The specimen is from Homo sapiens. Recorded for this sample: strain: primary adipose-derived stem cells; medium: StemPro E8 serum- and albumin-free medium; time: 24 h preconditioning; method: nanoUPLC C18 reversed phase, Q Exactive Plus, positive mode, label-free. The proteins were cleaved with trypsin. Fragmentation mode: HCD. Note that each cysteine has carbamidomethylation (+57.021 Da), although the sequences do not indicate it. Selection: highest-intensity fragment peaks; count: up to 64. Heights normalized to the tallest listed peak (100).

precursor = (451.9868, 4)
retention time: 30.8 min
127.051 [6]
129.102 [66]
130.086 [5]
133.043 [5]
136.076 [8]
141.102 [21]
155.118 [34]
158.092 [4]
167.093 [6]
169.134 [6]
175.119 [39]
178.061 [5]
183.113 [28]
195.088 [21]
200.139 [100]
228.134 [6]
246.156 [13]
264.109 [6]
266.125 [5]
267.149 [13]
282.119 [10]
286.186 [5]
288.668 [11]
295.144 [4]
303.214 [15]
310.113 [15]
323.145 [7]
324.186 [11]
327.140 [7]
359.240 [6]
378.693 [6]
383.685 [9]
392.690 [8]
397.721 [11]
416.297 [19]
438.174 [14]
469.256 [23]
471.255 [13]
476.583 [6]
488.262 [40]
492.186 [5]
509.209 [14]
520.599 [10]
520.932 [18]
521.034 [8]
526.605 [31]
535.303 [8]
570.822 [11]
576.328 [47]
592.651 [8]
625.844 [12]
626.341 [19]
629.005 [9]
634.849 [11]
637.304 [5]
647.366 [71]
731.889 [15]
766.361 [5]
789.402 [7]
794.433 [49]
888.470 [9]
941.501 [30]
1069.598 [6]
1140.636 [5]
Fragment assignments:
| m/z | ion |
|---|---|
| 175.119 | y1 +R |
| 303.214 | y2 +K |
| 416.297 | y3 +I |
| 576.328 | y4 +C |
| 288.668 | y4^2 |
| 647.366 | y5 +A |
| 324.186 | y5^2 |
| 794.433 | y6 +F |
| 397.721 | y6^2 |
| 941.501 | y7 +F |
| 471.255 | y7^2 |
| 1069.598 | y8 +K |
| 535.303 | y8^2 |
| 1140.636 | y9 +A |
| 570.822 | y9^2 |
| 634.849 | y10^2 +Q |
| 469.256 | y11^3 +H |
| 731.889 | y12^2 +G |
| 488.262 | y12^3 |
| 789.402 | y13^2 +N(deam) |
| 526.605 | y13^3 |
| 228.134 | b2 +NI |
| 158.092 | y1-NH3 |
| 286.186 | y2-NH3 |
| 626.341 | y10-NH3^2 |
| 200.139 | a2 |
| 167.093 | internal GH-CO |
| 195.088 | internal GH |
| 266.125 | internal HQ |
| 267.149 | internal FF-CO |
| 295.144 | internal FF |
| 310.113 | internal N(deam)GH |
| 323.145 | internal GHQ |
| 438.174 | internal N(deam)GHQ |
| 133.043 | Imm-C(cam) |
First choice: NIN(deam)GHQAKFFACIKR - confident, 99%
PTMs: deamidation on N3
Molecular formula: C80H125N25O21S
Monoisotopic mass: 1803.9203 Da
Precursor error: -1.2 ppm
Share of listed intensity explained: 67%
Cleavages seen: 13 of 14
Protein: Metalloproteinase inhibitor 2 (TIMP2, P16035)
Position in protein: 182-196
Neutral mass: 1803.918 Da
Stretches of unproven order: N1-I2